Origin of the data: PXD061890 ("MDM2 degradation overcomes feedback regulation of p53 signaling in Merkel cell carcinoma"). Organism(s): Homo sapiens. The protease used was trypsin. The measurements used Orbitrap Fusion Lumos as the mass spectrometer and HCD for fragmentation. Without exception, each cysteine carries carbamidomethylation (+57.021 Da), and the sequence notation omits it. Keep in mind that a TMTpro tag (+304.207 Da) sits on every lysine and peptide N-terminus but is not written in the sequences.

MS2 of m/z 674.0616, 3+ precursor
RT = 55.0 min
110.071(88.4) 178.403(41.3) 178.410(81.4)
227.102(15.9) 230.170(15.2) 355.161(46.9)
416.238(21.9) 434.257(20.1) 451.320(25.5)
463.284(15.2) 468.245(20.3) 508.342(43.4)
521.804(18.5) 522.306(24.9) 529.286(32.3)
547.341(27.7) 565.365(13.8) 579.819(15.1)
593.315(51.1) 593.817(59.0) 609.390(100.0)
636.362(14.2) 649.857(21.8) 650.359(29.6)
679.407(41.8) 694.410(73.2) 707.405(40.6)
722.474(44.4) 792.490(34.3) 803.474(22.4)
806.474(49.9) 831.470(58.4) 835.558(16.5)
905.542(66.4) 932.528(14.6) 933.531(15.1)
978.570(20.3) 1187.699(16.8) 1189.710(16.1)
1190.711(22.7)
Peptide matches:
- TGPFVVHWLNNK: 99%
Precursor mass error: +3.9 ppm
Matched intensity: 30%
Species: Homo sapiens
Order not shown by the fragments: T1-G2, P3-F4
Assignments: 110.071 (Imm-H); 905.542 (b6); 806.474 (b5); 679.407 (y3); 707.405 (b4); 792.490 (y4); 451.320 (y1); 978.570 (y5); 521.804 (b7²⁺); 463.284 (b2); 565.365 (y2)